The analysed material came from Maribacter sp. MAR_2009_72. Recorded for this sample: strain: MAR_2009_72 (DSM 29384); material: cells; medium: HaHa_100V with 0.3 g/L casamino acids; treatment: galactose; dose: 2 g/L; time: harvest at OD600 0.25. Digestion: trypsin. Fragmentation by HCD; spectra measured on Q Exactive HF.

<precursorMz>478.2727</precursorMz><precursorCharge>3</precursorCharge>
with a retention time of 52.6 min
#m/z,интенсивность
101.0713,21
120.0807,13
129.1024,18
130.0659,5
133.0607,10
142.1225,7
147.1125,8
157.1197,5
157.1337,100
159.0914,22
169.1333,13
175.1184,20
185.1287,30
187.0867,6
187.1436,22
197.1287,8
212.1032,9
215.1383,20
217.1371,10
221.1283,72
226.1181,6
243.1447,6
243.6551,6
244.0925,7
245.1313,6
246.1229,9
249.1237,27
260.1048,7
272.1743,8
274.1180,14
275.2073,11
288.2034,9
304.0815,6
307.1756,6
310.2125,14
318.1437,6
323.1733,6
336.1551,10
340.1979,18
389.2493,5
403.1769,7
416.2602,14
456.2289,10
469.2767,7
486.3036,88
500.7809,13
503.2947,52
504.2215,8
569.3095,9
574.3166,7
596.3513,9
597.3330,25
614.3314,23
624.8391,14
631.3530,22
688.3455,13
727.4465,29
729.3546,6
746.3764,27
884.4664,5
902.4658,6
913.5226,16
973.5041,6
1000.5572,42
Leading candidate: ALTFSWLQPNKK - probable
PTMs: none
Formula: C68H105N17O17
Theoretical neutral mass: 1431.7874 Da
Matched intensity: 63%
Cleavages seen: 9 of 11
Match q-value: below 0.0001
Marked peaks: y1 +K 147.11; y2 +K 275.21; y3 +N 389.25; y4 +P 486.30; y4++ 243.66; y6 +LQ 727.45; y7 +W 913.52; y8 +S 1000.56; y8++ 500.78; y9++ +F 574.32; y10++ +T 624.84; b2 +AL 185.13; y1-H2O 129.10; y4-NH3 469.28; y5-NH3 597.33; b6-H2O 688.35; a2 157.13; PN internal 212.10; TF-CO internal 221.13; QP internal 226.12; NK internal 243.14; SW-CO internal 246.12; TF internal 249.12; SW internal 274.12; TFS-H2O internal 318.14; TFS internal 336.16; PNK internal 340.20; imm(Q) 101.07; imm(F) 120.08; imm(W) 159.09
Looks chimeric with: LTLMAGVDQSQLR/3 at m/z 477.93, with y1 175.12; b2 215.14; y2 288.20; y3 416.26; y4 503.29; y5 631.35; y6 746.38; y8 902.47; y9 973.50